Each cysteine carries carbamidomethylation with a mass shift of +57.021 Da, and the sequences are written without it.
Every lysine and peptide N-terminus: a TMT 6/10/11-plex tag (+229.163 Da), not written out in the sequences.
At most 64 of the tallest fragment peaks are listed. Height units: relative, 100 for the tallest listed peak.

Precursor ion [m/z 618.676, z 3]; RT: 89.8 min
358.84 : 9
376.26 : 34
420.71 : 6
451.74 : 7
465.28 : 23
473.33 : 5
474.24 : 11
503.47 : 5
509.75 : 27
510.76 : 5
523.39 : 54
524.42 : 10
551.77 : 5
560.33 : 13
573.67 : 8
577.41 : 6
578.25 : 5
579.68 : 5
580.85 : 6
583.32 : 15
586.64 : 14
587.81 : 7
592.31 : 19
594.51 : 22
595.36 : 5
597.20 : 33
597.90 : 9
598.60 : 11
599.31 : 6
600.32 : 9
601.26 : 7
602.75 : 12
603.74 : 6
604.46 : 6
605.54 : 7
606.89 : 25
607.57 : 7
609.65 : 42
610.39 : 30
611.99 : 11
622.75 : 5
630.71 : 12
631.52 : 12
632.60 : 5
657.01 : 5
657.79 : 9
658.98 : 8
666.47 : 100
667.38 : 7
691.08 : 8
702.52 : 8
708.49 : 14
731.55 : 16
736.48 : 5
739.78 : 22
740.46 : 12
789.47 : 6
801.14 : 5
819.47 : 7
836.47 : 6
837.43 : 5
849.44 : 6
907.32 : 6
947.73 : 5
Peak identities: 376.26 (y1); 523.39 (y2); 594.51 (y3); 708.49 (y4); 836.47 (y5); 560.33 (b4); 631.52 (b5); 702.52 (b6); 789.47 (b7); 947.73 (b9); 474.24 (b9^2); 509.75 (b10^2); 666.47 (b13^2); 739.78 (b14^2); 465.28 (b9-H2O^2); 524.42 (y2 13C); 595.36 (y3 13C); 632.60 (b5 13C)
Assignment: AASTAASSAAQNAFK
Estimated confidence: 0.99
Modified residues: only the fixed ones; Elemental formula: C74[13C]8H134N20[15N]2O26; Theoretical neutral mass: 1853.0049 Da; From protein: Secretory carrier-associated membrane protein 1 (SCAMP1, O15126); Protein positions: 320-334; Measured neutral mass: 1853.006 Da; Cleavage: one end was not made by the enzyme; Order not fixed by the main ion series: A1-T4, S8-A9

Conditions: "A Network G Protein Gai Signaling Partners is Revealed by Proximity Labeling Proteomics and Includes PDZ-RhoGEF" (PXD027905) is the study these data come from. Origin (species): Homo sapiens. The digest was prepared with trypsin. Instrument = Orbitrap Fusion; fragmentation = CID. Low-resolution MS/MS; allow 0.5 m/z on fragment masses.